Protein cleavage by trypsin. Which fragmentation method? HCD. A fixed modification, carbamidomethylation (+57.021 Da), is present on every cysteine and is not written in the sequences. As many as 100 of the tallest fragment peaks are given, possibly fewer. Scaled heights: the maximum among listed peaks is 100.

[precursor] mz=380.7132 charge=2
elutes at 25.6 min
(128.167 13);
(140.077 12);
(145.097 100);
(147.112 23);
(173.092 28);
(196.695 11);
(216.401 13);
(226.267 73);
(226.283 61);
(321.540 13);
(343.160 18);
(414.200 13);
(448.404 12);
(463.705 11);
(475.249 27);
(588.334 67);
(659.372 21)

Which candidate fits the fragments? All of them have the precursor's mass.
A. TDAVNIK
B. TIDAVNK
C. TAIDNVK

TAIDNVK, labeled C. Count of matched b and y ions: 2 for A, 2 for B and 5 for C.

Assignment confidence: 95%
Peak annotations: {"a2": 145.097, "y5": 588.334, "b2": 173.092, "y4": 475.249, "y1": 147.112, "y6": 659.372, "internal-IDN": 343.160, "internal-AIDN": 414.200}